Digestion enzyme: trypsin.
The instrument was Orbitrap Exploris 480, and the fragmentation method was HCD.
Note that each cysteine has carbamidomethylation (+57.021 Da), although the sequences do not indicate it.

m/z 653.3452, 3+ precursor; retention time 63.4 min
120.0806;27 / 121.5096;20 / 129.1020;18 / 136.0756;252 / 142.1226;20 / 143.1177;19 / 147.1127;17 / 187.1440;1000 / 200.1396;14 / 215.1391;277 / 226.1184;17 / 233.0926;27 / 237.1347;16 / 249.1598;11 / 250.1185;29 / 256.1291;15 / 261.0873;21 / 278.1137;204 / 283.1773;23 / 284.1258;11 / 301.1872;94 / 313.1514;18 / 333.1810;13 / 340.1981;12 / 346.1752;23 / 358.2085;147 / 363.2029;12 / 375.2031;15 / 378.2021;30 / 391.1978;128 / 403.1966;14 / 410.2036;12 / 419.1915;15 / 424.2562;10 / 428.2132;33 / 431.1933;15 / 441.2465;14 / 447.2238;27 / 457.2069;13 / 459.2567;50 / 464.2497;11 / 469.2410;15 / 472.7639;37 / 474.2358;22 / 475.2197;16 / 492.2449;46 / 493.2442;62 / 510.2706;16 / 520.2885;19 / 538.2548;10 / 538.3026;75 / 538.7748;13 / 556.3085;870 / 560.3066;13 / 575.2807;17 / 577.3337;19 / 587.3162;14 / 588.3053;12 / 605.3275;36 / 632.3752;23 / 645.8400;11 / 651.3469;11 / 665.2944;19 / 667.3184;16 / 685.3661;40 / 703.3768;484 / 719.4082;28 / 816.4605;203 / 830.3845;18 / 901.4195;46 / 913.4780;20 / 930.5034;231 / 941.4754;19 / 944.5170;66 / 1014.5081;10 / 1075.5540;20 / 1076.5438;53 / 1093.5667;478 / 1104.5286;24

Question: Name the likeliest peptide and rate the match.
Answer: VHPGEFYALPQSPQIFK 0.98

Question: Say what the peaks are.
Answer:
ion	m/z
immonium F	120.0806
y1-H2O	129.1020
immonium Y	136.0756
y1	147.1127
b2	237.1347
PGE internal	284.1258
PQS internal	313.1514
PQSP internal	410.2036
PGEF internal	431.1933
y8-NH3++	464.2497
y8++	472.7639
y10-NH3++	556.3085
y5	632.3752
PQSPQI internal	651.3469
PGEFYA internal	665.2944
b6	667.3184
y6	719.4082
b7	830.3845
b8	901.4195
y8	944.5170
b9	1014.5081

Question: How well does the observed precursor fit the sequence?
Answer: Calculated m/z 653.3439 implies an error of +2.0 ppm.

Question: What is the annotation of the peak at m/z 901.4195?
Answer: The ion b8 accounts for m/z 901.4195: the first 8 residues (VHPGEFYA), charge 1+.